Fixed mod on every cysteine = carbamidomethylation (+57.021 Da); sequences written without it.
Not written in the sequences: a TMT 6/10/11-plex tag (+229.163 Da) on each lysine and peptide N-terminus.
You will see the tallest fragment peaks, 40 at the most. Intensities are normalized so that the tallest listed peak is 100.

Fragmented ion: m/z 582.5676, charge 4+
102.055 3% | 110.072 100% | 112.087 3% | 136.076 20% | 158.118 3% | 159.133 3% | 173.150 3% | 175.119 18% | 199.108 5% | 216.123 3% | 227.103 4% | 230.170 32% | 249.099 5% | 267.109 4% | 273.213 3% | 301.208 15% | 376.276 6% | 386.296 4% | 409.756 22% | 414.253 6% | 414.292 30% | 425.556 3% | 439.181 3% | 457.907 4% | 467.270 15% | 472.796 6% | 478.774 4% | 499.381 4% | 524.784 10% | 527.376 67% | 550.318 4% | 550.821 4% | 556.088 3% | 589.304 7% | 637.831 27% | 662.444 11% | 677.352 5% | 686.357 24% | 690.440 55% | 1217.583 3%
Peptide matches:
1) ALLYHEPPEDDKASQR	0.99
Mods: only the fixed ones | Formula: C97[13C]8H165N25[15N]2O32 | Calculated monoisotopic mass: 2326.2323 Da | Mass error: +3.9 ppm | Backbone bonds with an ion: 12 of 15 | Organism: Mus musculus | Precursor neutral mass: 2326.241 Da | Stretches of unproven order: K12-Q15
Fragment annotation: imm(E) at 102.055, imm(H) at 110.072, imm(R-17) at 112.087, imm(Y) at 136.076, y1 at 175.119, int(EP-28) at 199.108, int(EP) at 227.103, cleaved tag at 230.170, int(HE-18) at 249.099, int(HE) at 267.109, a1 at 273.213, b1 at 301.208, a2 at 386.296, y5^2 at 409.756, b5^2 at 414.253, b2 at 414.292, y9^3 at 425.556, int(PPED) at 439.181, y10^3 at 457.907, y6^2 at 467.270, b6^2 at 478.774, a3 at 499.381, y7^2 at 524.784, b3 at 527.376, y8^2 at 589.304, y9^2 at 637.831, a4 at 662.444, y10-18^2 at 677.352, y10^2 at 686.357, b4 at 690.440

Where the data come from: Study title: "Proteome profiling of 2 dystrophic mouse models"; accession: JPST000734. The origin of the sample is Mus musculus. Experimental condition: strain: C57BL/6 background; material: tibialis anterior muscle; health: mixed: healthy and Duchenne muscular dystrophy models; time: 80 weeks of age; multiplexed genotypes: wild type, mdx, mdx52 (3 mice each); fraction: IEF fraction 72. Enzyme: trypsin. Instrument used: Q Exactive. Fragmentation used: HCD.